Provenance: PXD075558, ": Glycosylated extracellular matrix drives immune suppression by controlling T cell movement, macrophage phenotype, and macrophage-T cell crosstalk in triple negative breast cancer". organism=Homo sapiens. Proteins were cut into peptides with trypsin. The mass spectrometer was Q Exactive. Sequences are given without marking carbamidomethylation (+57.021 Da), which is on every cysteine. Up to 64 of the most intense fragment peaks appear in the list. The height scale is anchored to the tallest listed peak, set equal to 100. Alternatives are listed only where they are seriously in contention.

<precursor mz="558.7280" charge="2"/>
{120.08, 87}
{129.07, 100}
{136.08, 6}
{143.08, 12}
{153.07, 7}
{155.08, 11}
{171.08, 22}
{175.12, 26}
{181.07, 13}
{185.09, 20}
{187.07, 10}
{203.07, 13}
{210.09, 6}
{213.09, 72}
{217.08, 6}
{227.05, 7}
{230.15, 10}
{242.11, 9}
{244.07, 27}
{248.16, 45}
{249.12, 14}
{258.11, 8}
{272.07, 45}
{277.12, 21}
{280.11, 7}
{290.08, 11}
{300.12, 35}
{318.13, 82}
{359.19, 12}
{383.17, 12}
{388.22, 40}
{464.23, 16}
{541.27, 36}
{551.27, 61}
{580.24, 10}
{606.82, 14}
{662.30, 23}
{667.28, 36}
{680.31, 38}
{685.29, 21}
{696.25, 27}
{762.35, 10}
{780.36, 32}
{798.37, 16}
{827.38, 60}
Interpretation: ECFESSETK
Posterior probability: 99%
Next best: nothing close
Modified residues: only the fixed ones; Molecular formula: C45H69N11O20S; Mass error: -2.4 ppm; Matched intensity: 44%; Bond coverage: 5 of 8; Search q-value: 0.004; Protein: Nesprin-2 (SYNE2, Q8WXH0); Residues: 1860-1868; Species: Homo sapiens
Ion assignments:
120.08: F immonium
230.15: y2-H2O
248.16: y2
272.07: b2-H2O
290.08: b2
300.12: internal SET-H2O
318.13: internal SET
359.19: y3-H2O
464.23: y4
551.27: y5
662.30: y6-H2O
680.31: y6
827.38: y7